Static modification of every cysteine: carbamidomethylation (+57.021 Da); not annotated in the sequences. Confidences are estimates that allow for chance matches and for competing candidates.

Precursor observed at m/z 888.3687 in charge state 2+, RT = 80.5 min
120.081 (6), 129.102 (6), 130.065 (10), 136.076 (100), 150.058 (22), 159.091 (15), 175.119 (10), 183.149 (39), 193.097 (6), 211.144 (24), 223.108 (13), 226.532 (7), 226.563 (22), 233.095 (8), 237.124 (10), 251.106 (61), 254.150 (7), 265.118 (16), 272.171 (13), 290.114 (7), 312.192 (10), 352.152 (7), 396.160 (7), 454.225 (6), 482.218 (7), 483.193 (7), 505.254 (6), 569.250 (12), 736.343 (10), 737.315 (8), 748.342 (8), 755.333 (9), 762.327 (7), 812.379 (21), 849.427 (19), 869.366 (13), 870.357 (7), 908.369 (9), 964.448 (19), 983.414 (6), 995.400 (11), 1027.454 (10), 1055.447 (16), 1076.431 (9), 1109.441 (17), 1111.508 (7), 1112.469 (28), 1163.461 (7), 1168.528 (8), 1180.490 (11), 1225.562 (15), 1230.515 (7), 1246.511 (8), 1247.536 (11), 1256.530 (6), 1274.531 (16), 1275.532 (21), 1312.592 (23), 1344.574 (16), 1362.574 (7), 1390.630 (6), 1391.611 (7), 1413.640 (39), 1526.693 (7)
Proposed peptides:
1. VMNHSWGGWGYSYTM [99%]
Modifications: none
Calculated monoisotopic mass: 1774.7232 Da
Precursor mass error: -0.2 ppm
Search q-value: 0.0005
Peptide ends: one end was not made by the enzyme
Order not shown by the fragments: V1-H4
Fragment matches:
136.076,imm(Y)
251.106,y2
1112.469,b10
150.058,y1
1275.532,b11
1055.447,b9
1344.574,b12-H2O
159.091,imm(W)
869.366,b8
569.250,b5
1247.536,a11
1027.454,a9
755.333,b6
233.095,y2-H2O
737.315,b6-H2O
352.152,SYT internal
396.160,y3-H2O
1362.574,b12
483.193,y4-H2O
482.218,b4
454.225,a4

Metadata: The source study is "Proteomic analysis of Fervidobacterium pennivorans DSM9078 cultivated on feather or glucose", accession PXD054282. The sample under study is from Fervidobacterium pennivorans DSM 9078. Sample conditions: strain: DSM 9078; genome: CP003260. Proteins were cut into peptides with trypsin. Spectra from Orbitrap Exploris 480.